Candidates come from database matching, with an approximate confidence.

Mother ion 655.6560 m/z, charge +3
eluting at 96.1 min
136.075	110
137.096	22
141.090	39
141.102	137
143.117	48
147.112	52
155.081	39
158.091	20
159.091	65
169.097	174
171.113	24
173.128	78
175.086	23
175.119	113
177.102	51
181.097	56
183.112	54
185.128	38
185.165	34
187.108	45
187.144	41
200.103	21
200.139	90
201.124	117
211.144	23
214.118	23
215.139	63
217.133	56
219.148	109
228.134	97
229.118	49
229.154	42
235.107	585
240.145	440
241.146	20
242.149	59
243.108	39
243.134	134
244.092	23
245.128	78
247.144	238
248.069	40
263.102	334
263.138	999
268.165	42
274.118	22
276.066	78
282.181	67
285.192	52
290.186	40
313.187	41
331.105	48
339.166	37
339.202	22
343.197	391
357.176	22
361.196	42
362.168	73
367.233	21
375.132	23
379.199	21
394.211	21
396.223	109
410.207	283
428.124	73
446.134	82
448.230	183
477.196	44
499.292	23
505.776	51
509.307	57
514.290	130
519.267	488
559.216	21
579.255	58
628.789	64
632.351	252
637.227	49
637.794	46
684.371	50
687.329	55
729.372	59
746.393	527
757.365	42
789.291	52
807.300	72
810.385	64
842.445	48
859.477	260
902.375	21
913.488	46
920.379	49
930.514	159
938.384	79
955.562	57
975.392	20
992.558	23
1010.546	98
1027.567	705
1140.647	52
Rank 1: DFVN(deam)C(cam)STLPALNLASWR (firm)
Calculated mass: 1963.9462 Da
Mass error: -0.0 ppm
Backbone bonds with an ion: 14 of 16
Protein's organism: Homo sapiens
Peak annotations:
ion	m/z
y9	1027.57
a2	235.11
y6	746.39
y4	519.27
b2	263.10
y7	859.48
y5	632.35
internal-FV	247.14
y3	448.23
internal-PA	169.10
y8	930.51
internal-PA-CO	141.10
y9++	514.29
y1	175.12
internal-FV-CO	219.15
internal-PALN	396.22
y9-NH3	1010.55
internal-LN	228.13
internal-LN-CO	200.14
b8	938.38
internal-N(deam)C(cam)	276.07
b3	362.17
b7-H2O	807.30
internal-LPA	282.18
imm(W)	159.09
internal-TL	215.14
y6-NH3	729.37
internal-PALNL	509.31
y10	1140.65
y9-NH3++	505.78
b8-H2O	920.38
b5	637.23
y7-NH3	842.45
y8-NH3	913.49
b4	477.20
y2	361.20
internal-TL-CO	187.14
internal-C(cam)S	248.07
internal-AL	185.13
internal-VN(deam)C(cam)	375.13
internal-LP	211.14
internal-SW	274.12
y1-NH3	158.09

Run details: Sampled organism(s): Homo sapiens. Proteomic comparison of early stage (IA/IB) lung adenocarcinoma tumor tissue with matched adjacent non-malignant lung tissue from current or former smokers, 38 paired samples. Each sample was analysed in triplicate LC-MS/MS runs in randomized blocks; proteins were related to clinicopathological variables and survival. Conditions of this sample: material: lung tissue; clinical group: adjacent non-malignant lung tissue; method: nanoLC-MS/MS, Q Exactive Plus, data-dependent, label-free. Protease for the digest: trypsin. Spectra were acquired by HCD fragmentation.